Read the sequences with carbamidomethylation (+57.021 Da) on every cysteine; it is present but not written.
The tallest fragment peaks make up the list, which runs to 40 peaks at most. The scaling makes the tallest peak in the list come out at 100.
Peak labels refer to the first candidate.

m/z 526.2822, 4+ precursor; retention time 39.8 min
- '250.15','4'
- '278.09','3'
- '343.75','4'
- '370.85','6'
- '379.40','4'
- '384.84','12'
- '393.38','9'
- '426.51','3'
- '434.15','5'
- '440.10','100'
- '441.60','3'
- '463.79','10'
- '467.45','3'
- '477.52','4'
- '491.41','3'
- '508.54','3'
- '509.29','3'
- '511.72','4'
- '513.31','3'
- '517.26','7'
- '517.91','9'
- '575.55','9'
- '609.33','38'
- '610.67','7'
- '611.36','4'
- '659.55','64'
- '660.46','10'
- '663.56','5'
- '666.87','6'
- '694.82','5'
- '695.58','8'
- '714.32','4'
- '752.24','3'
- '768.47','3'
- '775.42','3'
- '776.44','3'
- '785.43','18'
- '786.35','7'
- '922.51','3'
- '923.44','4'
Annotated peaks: 575.55 (y10^2); 659.55 (y12^2); 440.10 (y12^3); 694.82 (y13^2); 463.79 (y13^3); 609.33 (y17^3); 278.09 (b2); 714.32 (b6); 785.43 (b7); 393.38 (b7^2); 250.15 (a2); 786.35 (b7+i)
Candidate: NYSHVLAPASTNGKNYLPR
Posterior probability: 90%
Could also be: nothing close
Chemical formula: C93H144N28O28
Calculated monoisotopic mass: 2101.0705 Da
Error: +13.9 ppm
Cleavages seen: 4 of 18
Precursor neutral mass: 2101.100 Da

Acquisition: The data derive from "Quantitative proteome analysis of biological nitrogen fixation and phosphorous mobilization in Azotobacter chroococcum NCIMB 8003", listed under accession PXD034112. Recorded for this sample: organism: Azotobacter chroococcum; strain: NCIMB 8003; material: cells. Protease used: trypsin. Tandem mass spectra were obtained on Orbitrap Fusion by means of CID fragmentation. Fragments were measured at unit resolution, so match them within 0.5 m/z.